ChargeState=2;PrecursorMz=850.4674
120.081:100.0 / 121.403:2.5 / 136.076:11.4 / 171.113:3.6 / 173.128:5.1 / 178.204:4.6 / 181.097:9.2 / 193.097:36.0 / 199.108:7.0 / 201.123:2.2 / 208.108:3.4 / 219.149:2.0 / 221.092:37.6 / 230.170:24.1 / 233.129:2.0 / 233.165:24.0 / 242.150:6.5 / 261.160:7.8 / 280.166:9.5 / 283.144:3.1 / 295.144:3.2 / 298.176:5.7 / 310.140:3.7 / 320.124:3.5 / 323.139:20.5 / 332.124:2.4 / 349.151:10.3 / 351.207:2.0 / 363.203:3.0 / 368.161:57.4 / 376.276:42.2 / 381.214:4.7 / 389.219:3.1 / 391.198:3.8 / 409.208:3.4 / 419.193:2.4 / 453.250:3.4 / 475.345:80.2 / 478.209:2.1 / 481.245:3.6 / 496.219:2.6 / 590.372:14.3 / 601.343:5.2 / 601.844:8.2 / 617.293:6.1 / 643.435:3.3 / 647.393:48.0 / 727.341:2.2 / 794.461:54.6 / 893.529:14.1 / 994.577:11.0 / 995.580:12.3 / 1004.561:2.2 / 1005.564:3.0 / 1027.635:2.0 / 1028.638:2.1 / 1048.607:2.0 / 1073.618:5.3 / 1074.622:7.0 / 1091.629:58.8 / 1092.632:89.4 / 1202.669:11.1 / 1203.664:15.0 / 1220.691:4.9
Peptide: GYFIQPTVFGDVK(tmt)
Probability correct: 99%
Competing matches: n/a
Chemical formula: C79[13C]4H123N16[15N]O21; Matched intensity: 79%; Bond coverage: 11 of 12; From protein: Aldehyde dehydrogenase, mitochondrial (Aldh2, P47738); Position in protein: 397-409; Organism: Mus musculus; Stretches of unproven order: G1-Y2
Assigned peaks:
m/z 376.276: y1 +K(tmt)
m/z 475.345: y2 +V
m/z 590.372: y3 +D
m/z 647.393: y4 +G
m/z 794.461: y5 +F
m/z 893.529: y6 +V
m/z 994.577: y7 +T
m/z 1091.629: y8 +P
m/z 221.092: b2 +GY
m/z 368.161: b3 +F
m/z 481.245: b4 +I
m/z 1073.618: y8-H2O
m/z 1202.669: y9-NH3
m/z 601.343: y9-H2O^2
m/z 193.097: a2
m/z 453.250: a4
m/z 171.113: internal PT-CO
m/z 173.128: internal TV-CO
m/z 181.097: internal PT-H2O
m/z 199.108: internal PT
m/z 201.123: internal TV
m/z 233.165: internal FI-CO
m/z 242.150: internal IQ
m/z 261.160: internal FI
m/z 280.166: internal PTV-H2O
m/z 298.176: internal PTV
m/z 320.124: internal FGD
m/z 389.219: internal FIQ
m/z 419.193: internal VFGD
m/z 617.293: internal PTVFGD
m/z 120.081: imm(F)
m/z 136.076: imm(Y)
m/z 230.170: tag ion
m/z 995.580: y7 iso1
m/z 1074.622: y8-H2O iso1
m/z 1203.664: y9-NH3 iso1

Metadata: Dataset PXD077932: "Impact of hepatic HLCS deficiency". Origin (species): Mus musculus. Recorded for this sample: run type: fraction series; material: liver; genotype: Hlcs floxed; time: 24 h fasted; tmt mix: eGFP-injected control and iCre-injected Hlcs liver knockout; fraction: 5. Peptides were generated by digestion with trypsin. Fragmentation by HCD; spectra measured on Orbitrap Fusion Lumos.